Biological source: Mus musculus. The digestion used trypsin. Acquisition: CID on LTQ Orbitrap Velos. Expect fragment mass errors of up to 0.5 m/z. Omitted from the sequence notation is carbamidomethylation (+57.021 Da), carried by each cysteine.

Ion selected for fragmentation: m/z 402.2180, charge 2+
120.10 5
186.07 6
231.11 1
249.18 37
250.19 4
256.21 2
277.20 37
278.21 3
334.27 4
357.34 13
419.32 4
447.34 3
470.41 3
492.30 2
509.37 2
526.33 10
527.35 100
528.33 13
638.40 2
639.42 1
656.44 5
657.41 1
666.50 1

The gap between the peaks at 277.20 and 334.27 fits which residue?
A difference of 57.07 is observed; it matches glycine (G), residue mass 57.02.

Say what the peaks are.
256.21 -> y2 | 357.34 -> y3 | 470.41 -> y4 | 527.35 -> y5 | 656.44 -> y6 | 277.20 -> b2 | 334.27 -> b3 | 447.34 -> b4 | 509.37 -> y5-18 | 638.40 -> y6-18 | 249.18 -> a2 | 419.32 -> a4 | 528.33 -> y5 13C | 657.41 -> y6 13C

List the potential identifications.
1. FEGLTAR(+10.01) (0.99)

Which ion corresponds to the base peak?
The signal at m/z 527.35 is annotated y5: the last 5 residues (GLTAR), charge 1+.